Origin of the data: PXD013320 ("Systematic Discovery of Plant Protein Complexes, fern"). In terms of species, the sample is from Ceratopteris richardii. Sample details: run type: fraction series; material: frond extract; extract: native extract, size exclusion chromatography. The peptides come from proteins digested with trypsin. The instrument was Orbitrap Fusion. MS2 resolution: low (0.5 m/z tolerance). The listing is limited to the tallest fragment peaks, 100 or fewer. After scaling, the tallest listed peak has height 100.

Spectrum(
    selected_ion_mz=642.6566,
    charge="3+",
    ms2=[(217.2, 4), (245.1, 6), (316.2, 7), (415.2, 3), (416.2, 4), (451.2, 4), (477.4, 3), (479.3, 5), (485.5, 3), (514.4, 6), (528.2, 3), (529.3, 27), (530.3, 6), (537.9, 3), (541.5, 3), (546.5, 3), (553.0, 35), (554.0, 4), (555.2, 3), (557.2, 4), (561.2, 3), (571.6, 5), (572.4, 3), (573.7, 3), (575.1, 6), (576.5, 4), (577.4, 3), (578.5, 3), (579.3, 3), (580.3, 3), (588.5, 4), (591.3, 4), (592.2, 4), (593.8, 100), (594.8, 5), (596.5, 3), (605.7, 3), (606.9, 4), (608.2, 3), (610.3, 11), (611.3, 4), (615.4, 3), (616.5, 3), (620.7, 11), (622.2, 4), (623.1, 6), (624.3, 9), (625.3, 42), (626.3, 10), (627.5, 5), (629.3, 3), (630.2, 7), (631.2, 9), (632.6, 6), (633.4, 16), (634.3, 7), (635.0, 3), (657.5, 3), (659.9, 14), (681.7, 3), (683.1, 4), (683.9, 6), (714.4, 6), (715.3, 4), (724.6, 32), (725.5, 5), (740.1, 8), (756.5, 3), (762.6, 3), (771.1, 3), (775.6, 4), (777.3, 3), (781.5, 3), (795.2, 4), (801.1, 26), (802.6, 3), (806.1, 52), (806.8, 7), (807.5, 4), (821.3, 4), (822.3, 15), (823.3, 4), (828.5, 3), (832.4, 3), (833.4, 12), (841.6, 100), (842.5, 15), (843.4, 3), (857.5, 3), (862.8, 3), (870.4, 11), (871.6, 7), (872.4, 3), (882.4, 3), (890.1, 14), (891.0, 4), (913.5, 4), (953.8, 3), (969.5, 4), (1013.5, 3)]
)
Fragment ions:
529.3  y5
657.5  y6
714.4  y7
553.0  y10++
610.3  y11++
659.9  y12++
724.6  y13++
806.1  y14++
841.6  y15++
890.1  y16++
593.8  y16+++
245.1  b2
316.2  b3
608.2  b5
822.3  b7
969.5  b8
530.3  y5 iso1
823.3  b7 iso1
Rank 1: FPAYEVDFGWGKPSAVR (confidence 99%)
Mods: none; Error: +0.4 ppm; Cleavages seen: 11 of 16; Precursor neutral mass: 1924.948 Da